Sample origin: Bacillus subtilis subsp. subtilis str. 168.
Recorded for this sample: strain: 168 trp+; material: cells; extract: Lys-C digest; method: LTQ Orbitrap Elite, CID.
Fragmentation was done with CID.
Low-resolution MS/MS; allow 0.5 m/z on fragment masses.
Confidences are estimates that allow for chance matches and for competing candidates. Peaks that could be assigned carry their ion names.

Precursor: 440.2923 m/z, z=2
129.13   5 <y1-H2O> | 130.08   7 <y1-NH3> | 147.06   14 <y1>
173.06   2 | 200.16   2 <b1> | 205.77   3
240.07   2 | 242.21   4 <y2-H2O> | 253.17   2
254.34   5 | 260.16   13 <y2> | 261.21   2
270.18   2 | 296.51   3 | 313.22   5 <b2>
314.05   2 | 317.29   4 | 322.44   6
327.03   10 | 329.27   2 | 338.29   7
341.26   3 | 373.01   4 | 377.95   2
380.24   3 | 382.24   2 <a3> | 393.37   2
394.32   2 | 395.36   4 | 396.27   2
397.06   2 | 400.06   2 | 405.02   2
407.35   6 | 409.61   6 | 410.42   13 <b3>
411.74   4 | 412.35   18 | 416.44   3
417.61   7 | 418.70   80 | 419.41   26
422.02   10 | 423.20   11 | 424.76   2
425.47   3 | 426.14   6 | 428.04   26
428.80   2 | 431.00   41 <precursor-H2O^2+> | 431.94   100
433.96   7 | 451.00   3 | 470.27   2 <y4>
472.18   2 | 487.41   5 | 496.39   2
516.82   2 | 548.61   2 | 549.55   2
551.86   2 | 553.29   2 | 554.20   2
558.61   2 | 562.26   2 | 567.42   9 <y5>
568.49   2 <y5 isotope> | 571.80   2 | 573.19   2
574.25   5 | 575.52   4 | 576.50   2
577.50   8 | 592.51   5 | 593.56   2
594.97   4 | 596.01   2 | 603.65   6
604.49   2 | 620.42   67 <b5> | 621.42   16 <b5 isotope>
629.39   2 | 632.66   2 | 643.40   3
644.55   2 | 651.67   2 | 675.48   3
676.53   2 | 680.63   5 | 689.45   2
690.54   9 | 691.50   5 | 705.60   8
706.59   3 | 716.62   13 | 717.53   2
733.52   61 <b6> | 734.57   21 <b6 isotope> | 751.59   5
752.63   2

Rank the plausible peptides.
(carb)-RLPPLLK [highly likely, 85%] / none of these [less likely, 15%]